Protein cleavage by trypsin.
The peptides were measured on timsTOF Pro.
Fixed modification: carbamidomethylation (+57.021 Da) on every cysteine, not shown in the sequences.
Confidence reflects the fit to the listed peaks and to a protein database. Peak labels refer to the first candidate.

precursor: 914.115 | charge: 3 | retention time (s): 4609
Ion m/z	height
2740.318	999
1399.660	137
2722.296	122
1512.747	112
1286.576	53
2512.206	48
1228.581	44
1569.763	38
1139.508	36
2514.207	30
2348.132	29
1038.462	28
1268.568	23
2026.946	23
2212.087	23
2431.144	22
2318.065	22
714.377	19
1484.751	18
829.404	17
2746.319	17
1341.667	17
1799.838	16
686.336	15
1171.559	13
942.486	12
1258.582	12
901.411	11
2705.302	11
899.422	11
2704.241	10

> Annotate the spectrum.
[(714.38, "y6"), (829.40, "y7 +D"), (942.49, "y8 +L"), (1171.56, "y10 +ND"), (1228.58, "y11 +G"), (1341.67, "y12 +I"), (2212.09, "y20"), (2512.21, "y22 +YH"), (1038.46, "b9"), (1139.51, "b10 +T"), (1286.58, "b11 +F"), (1399.66, "b12 +L"), (1512.75, "b13 +I"), (1569.76, "b14 +G"), (2026.95, "b18"), (2318.07, "b21 +YGA"), (2431.14, "b22 +I"), (1268.57, "b11-H2O"), (1258.58, "a11"), (1484.75, "a13"), (2740.32, "parent")]

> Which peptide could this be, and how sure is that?
IDYHDGTVHTFLIGNDLDYGAIYK
Confidence: 99%

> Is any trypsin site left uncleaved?
The peptide contains none.

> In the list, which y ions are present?
y6, y7, y8, y10, y11, y12, y20 and y22.

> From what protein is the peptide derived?
Zgc:110239 (A0A8C1RW82, Cyprinus carpio), residues 62 to 85 (other genes whose proteins hold it: 6).

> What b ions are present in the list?
b9, b10, b11, b12, b13, b14, b18, b21 and b22.